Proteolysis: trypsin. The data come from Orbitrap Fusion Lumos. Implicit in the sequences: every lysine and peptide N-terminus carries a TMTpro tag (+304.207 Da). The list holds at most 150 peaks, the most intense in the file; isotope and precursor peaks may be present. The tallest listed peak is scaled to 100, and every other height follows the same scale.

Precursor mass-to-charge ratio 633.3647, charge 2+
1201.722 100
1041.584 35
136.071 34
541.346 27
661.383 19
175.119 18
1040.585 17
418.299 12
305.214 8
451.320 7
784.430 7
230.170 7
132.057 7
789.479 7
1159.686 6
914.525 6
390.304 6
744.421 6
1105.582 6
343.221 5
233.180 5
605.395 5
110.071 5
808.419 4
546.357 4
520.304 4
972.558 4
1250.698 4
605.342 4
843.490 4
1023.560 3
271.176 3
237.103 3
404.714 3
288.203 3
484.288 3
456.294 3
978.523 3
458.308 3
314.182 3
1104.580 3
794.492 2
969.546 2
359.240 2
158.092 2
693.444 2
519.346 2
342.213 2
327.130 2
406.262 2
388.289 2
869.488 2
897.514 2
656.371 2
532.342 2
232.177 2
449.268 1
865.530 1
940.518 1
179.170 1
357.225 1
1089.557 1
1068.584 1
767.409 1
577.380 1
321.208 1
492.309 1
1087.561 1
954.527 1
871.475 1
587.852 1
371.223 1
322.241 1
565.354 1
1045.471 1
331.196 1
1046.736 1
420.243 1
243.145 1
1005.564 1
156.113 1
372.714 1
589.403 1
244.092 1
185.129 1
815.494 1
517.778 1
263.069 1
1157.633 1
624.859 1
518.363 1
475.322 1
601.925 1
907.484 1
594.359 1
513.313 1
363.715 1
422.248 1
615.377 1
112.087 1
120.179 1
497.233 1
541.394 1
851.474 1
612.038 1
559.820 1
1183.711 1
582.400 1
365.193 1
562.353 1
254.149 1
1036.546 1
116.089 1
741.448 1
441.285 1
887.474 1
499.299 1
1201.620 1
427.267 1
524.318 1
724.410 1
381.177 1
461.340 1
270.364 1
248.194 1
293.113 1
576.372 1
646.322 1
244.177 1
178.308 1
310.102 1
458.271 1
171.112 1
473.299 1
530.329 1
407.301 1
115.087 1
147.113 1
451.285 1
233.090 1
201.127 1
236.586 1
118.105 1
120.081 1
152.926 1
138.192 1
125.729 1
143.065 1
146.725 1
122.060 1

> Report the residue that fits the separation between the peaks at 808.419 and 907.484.
The separation is 99.065, consistent with valine (V) at residue mass 99.068.

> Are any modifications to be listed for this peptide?
Yes, as follows: oxidation on M4.

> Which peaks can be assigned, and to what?
m/z 175.119: y(1) +R
m/z 288.203: y(2) +I
m/z 359.240: y(3) +A
m/z 458.308: y(4) +V
m/z 605.342: y(5) +M[+15.9949]
m/z 418.299: b(1) +I
m/z 546.357: b(2) +Q
m/z 661.383: b(3) +D
m/z 808.419: b(4) +M[+15.9949]
m/z 907.484: b(5) +V
m/z 978.523: b(6) +A
m/z 158.092: y(1)-NH3
m/z 271.176: y(2)-NH3
m/z 342.213: y(3)-NH3
m/z 441.285: y(4)-NH3
m/z 541.346: y(5)-CH4SO
m/z 656.371: y(6)-CH4SO
m/z 784.430: y(7)-CH4SO
m/z 744.421: b(4)-CH4SO
m/z 843.490: b(5)-CH4SO
m/z 914.525: b(6)-CH4SO
m/z 390.304: a(1)
m/z 518.363: a(2)
m/z 112.087: immonium R-NH3
m/z 305.214: intact tag

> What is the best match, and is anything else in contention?
IQDM[+15.9949]VAIR
Probability: 0.99